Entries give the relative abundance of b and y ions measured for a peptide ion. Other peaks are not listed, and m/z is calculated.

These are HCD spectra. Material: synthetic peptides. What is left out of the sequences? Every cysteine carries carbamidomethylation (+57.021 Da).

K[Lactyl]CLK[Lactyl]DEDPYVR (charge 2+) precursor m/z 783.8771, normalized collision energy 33
#1 175.119=20 = y(1)
#2 274.187=3 = y(2)
#3 534.303=100 = y(4)
#4 649.330=7 = y(5)
#5 778.373=11 = y(6)
#6 893.400=37 = y(7)
#7 1093.516=33 = y(8)
#8 1206.600=37 = y(9)

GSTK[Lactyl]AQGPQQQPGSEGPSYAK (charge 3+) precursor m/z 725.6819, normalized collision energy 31
#1 145.061=7 = b(2)
#2 147.113=14 = y(1)
#3 218.150=15 = y(2)
#4 381.213=6 = y(3)
#5 446.225=5 = b(4)
#6 468.245=4 = y(4)
#7 496.738=33 = y(10)²⁺
#8 517.262=17 = b(5)
#9 565.298=13 = y(5)
#10 592.289=2 = b(11)²⁺
#11 622.320=23 = y(6)
#12 645.320=8 = b(6)
#13 669.326=1 = b(13)²⁺
#14 702.342=8 = b(7)
#15 737.352=4 = y(14)²⁺
#16 751.362=8 = y(7)
#17 765.863=2 = y(15)²⁺
#18 799.394=2 = b(8)
#19 829.892=2 = y(16)²⁺
#20 838.394=7 = y(8)
#21 895.416=10 = y(9)
#22 927.453=3 = b(9)
#23 965.469=1 = y(18)²⁺
#24 992.468=100 = y(10)
#25 1055.512=6 = b(10)
#26 1120.527=3 = y(11)
#27 1248.585=4 = y(12)
#28 1280.623=1 = b(12)
#29 1376.644=1 = y(13)
#30 1473.697=1 = y(14)

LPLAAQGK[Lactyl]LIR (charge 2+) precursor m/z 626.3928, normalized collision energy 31
#1 175.119=100 = y(1)
#2 211.144=71 = b(2)
#3 288.203=17 = y(2)
#4 324.228=5 = b(3)
#5 393.745=3 = y(6)²⁺
#6 395.265=13 = b(4)
#7 401.287=2 = y(3)
#8 464.782=1 = y(8)²⁺
#9 466.302=5 = b(5)
#10 521.324=7 = y(9)²⁺
#11 569.851=47 = y(10)²⁺
#12 594.361=2 = b(6)
#13 601.403=8 = y(4)
#14 658.425=21 = y(5)
#15 786.483=22 = y(6)
#16 857.520=43 = y(7)
#17 928.557=75 = y(8)
#18 964.583=1 = b(9)
#19 1041.641=35 = y(9)
#20 1138.694=7 = y(10)

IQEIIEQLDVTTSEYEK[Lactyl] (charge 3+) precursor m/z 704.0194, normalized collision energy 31
#1 110.071=36 = y(1)²⁺
#2 219.134=26 = y(1)
#3 242.150=56 = b(2)
#4 371.193=100 = b(3)
#5 484.277=61 = b(4)
#6 597.361=58 = b(5)
#7 640.282=6 = y(4)
#8 692.828=4 = y(11)²⁺
#9 726.403=28 = b(6)
#10 727.314=36 = y(5)
#11 828.362=66 = y(6)
#12 854.462=32 = b(7)
#13 929.410=77 = y(7)
#14 1143.505=84 = y(9)